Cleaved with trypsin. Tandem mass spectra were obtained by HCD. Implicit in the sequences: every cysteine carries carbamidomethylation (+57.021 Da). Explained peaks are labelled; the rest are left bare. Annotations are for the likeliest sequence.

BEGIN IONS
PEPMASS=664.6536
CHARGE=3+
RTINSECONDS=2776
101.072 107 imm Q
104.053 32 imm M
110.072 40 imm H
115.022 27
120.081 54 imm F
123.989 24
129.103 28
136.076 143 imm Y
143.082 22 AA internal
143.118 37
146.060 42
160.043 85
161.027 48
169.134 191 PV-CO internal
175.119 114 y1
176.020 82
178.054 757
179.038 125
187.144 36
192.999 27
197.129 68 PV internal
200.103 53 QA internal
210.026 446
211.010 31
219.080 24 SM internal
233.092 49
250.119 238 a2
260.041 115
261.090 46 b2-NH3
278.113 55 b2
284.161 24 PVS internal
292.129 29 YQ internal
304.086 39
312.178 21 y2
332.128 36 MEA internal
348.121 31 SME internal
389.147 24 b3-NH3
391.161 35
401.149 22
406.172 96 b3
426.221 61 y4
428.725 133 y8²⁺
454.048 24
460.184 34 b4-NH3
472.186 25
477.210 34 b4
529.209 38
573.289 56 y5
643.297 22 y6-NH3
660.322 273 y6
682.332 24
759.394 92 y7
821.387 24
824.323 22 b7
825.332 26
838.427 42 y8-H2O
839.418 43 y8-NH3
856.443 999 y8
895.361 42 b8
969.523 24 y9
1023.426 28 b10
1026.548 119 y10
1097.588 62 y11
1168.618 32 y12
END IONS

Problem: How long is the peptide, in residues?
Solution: The peptide has 19 residues.

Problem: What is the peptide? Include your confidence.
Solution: NYQASMEAAGIPVSFGGHR [99%]